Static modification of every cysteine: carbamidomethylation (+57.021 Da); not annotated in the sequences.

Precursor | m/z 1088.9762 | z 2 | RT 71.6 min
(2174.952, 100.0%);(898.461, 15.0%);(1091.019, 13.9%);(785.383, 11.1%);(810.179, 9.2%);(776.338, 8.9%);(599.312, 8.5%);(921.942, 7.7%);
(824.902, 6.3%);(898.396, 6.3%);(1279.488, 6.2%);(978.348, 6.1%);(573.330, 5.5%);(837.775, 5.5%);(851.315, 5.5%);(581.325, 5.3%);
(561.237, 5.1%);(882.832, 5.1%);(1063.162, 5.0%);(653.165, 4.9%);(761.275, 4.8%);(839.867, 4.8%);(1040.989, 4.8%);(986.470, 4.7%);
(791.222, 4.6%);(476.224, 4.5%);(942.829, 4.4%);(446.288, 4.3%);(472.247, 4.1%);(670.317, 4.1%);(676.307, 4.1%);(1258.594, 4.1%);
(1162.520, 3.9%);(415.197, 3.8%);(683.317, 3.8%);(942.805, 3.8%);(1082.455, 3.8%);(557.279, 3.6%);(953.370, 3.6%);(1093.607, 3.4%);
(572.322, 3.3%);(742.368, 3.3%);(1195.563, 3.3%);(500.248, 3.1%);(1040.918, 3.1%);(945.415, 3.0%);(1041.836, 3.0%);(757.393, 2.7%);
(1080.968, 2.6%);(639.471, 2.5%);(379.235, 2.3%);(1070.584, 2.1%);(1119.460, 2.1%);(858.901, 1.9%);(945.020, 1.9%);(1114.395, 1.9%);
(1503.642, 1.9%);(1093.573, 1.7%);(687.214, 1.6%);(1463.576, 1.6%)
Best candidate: ALEWVGEICGDGNTYYSDK
How sure: 90%
Close rivals: none close
Modifications: only the fixed ones
Molecular formula: C95H137N23O34S
Precursor error: -1.9 ppm
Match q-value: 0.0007
Protein match: Ig-like domain-containing protein (A0A8C1VIW2)
Location: 56-74
Neutral mass: 2175.938 Da
Order not shown by the fragments: A1-W4, G6-E7, G10-N13, T14-K19
What each peak is: 776.338 -> y6, 1119.460 -> y10, 1279.488 -> y11, 500.248 -> b4, 599.312 -> b5, 785.383 -> b7, 898.461 -> b8

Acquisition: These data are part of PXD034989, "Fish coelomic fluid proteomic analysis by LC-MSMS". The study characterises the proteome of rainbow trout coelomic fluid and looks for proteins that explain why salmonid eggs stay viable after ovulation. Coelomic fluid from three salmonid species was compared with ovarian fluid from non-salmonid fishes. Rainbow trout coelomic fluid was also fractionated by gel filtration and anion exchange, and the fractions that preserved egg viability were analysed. For digestion, trypsin was used. The instrument in this experiment was timsTOF Pro.